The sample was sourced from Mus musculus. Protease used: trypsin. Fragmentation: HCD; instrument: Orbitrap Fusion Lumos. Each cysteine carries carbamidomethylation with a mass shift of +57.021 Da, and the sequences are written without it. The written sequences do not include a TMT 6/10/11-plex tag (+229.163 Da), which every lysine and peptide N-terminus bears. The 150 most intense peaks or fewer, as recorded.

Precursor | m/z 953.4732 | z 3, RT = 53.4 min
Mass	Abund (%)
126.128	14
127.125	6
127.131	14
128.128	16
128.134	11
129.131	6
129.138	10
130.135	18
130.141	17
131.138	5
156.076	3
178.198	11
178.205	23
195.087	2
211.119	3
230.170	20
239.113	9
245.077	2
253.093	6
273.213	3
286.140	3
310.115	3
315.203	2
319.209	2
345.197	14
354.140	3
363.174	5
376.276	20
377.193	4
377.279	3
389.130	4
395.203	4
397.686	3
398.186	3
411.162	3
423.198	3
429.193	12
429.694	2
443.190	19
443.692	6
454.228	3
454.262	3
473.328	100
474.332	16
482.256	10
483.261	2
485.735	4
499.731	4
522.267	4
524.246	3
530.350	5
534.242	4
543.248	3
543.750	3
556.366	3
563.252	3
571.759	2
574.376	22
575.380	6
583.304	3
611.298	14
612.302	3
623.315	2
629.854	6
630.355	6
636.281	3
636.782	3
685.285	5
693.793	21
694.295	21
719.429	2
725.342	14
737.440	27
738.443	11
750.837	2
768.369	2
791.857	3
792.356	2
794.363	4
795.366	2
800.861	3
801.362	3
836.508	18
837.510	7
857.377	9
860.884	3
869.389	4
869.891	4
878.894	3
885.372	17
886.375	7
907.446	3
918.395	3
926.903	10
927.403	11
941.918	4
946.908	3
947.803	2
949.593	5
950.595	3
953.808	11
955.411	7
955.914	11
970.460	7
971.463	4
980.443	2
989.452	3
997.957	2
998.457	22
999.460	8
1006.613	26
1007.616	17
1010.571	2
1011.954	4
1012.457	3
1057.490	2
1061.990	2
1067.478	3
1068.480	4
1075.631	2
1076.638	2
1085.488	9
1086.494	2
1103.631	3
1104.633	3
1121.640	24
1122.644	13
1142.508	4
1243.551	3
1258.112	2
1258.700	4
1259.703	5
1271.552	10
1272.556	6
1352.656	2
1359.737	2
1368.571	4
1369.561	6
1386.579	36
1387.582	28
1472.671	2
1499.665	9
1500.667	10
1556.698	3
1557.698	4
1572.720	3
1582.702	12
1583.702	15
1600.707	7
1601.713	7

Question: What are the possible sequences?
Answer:
1) DHENCISGEDITHN(+0.98)GIVYTPK, 99%

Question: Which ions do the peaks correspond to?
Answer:
mz,ion
126.13,tag reporter
127.13,tag reporter
127.13,tag reporter
128.13,tag reporter
128.13,tag reporter
129.13,tag reporter
129.14,tag reporter
130.14,tag reporter
130.14,tag reporter
131.14,tag reporter
211.12,int(TH-CO)
230.17,whole tag
239.11,int(TH)
245.08,int(ED)
253.09,int(HN(+0.98))
286.14,int(N(+0.98)GI)
310.12,int(HN(+0.98)G)
345.20,b1
354.14,int(THN(+0.98))
363.17,b4++
376.28,y1
377.28,y1 iso1
389.13,int(SGED)
411.16,int(THN(+0.98)G)
423.20,int(HN(+0.98)GI)
443.19,b5++
443.69,b5++ iso1
454.26,a2
473.33,y2
474.33,y2 iso1
482.26,b2
483.26,b2 iso1
499.73,b6++
534.24,b7-H2O++
543.25,b7++
543.75,b7++ iso1
556.37,y3-H2O
571.76,b8++
574.38,y3
575.38,y3 iso1
583.30,a3
611.30,b3
612.30,b3 iso1
629.85,y9++
630.36,y9++ iso1
636.28,b9++
636.78,b9++ iso1
685.29,b10-NH3++
693.79,b10++
694.30,b10++ iso1
719.43,y4-H2O
725.34,b4
737.44,y4
738.44,y4 iso1
791.86,b12-H2O++
792.36,b12-H2O++ iso1
800.86,b12++
801.36,b12++ iso1
836.51,y5
837.51,y5 iso1
857.38,a5
869.39,b13++
869.89,b13++ iso1
885.37,b5
886.38,b5 iso1
918.40,b14-NH3++
926.90,b14++
927.40,b14++ iso1
946.91,b15-NH3++
947.80,parent-NH3+++
949.59,y6
950.60,y6 iso1
955.41,b15++
955.91,b15++ iso1
970.46,a6
971.46,a6 iso1
980.44,b6-H2O
998.46,b6
999.46,b6 iso1
1006.61,y7
1007.62,y7 iso1
1011.95,b16++
1012.46,b16++ iso1
1057.49,a7
1067.48,b7-H2O
1068.48,b7-H2O iso1
1085.49,b7
1086.49,b7 iso1
1103.63,y8-H2O
1104.63,y8-H2O iso1
1121.64,y8
1122.64,y8 iso1
1142.51,b8
1243.55,a9
1258.70,y9
1259.70,y9 iso1
1271.55,b9
1272.56,b9 iso1
1359.74,y10
1368.57,b10-H2O
1369.56,b10-NH3
1386.58,b10
1387.58,b10 iso1
1499.67,b11
1500.67,b11 iso1
1572.72,a12
1582.70,b12-H2O
1583.70,b12-H2O iso1
1600.71,b12
1601.71,b12 iso1

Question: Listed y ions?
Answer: y1, y2, y3, y4, y5, y6, y7, y8, y9 and y10.

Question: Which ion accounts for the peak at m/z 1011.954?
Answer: The peak at m/z 1011.954 belongs to b16++, i.e. the first 16 residues (DHENCISGEDITHNGI), charge 2+.

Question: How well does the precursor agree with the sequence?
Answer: Calculated m/z: 953.4725; error: +0.7 ppm.